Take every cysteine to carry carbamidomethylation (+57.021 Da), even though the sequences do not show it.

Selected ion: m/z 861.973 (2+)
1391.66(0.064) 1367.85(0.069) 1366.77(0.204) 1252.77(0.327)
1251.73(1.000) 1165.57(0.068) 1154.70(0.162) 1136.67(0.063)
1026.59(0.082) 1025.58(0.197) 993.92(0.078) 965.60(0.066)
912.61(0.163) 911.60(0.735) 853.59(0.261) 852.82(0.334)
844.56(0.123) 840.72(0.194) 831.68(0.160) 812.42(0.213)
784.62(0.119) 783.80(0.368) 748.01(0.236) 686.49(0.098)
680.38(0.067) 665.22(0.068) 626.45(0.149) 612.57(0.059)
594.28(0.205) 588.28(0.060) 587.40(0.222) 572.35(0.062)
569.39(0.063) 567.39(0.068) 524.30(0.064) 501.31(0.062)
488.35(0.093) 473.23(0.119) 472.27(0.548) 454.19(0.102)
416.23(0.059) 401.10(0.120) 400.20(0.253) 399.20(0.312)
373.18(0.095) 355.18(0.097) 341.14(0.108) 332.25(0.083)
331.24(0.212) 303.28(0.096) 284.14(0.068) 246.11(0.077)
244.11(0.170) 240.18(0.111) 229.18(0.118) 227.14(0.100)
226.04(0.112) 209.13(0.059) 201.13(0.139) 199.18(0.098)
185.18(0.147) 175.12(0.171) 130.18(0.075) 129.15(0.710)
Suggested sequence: VEKDPENPQVVLTVR (confidence 0.99)
Modifications: none
Chemical formula: C75H127N21O25
Theoretical neutral mass: 1721.9312 Da
Backbone bonds with an ion: 10 of 14
Observed mass: 1721.931 Da
Peak annotations: 175.12 = y1; 201.13 = a2; 229.18 = b2; 454.19 = b4-H2O; 472.27 = b4; 473.23 = b4 13C; 488.35 = y4; 587.40 = y5; 588.28 = y5 13C; 626.45 = y11 2+; 680.38 = b6-H2O; 686.49 = y6; 748.01 = y13 2+; 812.42 = b7; 852.82 = precursor-H2O 2+; 911.60 = y8; 912.61 = y8 13C; 1025.58 = y9; 1026.59 = y9 13C; 1154.70 = y10; 1251.73 = y11; 1252.77 = y11 13C; 1366.77 = y12; 1367.85 = y12 13C

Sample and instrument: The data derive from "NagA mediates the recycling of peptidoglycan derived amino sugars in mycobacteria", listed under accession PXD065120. Species: Mycolicibacterium smegmatis. Recorded for this sample: material: whole cells; medium: Middlebrook 7H9; time: mid-exponential phase (OD600 0.8); genotype: nagA deletion mutant. The proteins had been digested by trypsin. Measurements were performed with Orbitrap Fusion as the instrument. Fragment masses are of low resolution, good to about 0.5 m/z.